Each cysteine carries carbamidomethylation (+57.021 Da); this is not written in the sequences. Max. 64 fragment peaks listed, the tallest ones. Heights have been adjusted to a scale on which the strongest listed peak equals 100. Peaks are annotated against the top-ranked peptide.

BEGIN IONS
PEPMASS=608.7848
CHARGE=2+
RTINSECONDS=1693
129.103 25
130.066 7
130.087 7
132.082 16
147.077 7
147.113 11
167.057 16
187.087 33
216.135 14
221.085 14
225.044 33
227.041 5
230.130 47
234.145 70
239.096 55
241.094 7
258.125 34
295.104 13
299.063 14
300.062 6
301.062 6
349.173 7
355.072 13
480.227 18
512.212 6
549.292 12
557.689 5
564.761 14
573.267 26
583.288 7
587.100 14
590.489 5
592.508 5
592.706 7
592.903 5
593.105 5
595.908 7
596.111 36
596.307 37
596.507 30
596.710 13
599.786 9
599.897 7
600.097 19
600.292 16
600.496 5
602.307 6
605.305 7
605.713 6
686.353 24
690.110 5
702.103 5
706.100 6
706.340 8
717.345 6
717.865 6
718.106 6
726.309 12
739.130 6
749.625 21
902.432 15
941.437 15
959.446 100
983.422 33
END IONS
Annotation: y1-H2O (129.103); y1-NH3 (130.087); y1 (147.113); y2-H2O (216.135); a2 (230.130); y2 (234.145); b2 (258.125); y3 (349.173); y9²⁺ (480.227); y5 (549.292); y10²⁺ (573.267); precursor-H2O²⁺ (599.786); y6 (686.353); y8 (902.432); y9-H2O (941.437); y9 (959.446); b9 (983.422)
Interpretation: AWGSEHTVDSK
P(correct): 99%
Could also be: none in contention
Mods: none | Formula: C52H77N15O19 | Theoretical neutral mass: 1215.5520 Da | Precursor error: +2.5 ppm | Source protein: Carbonic anhydrase 5B, mitochondrial (CA5B, Q9Y2D0) | Residues: 138-148 | Taxon: Homo sapiens | Stretches of unproven order: S4-E5, T7-V8

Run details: Organism(s): Homo sapiens. The method of fragmentation was HCD.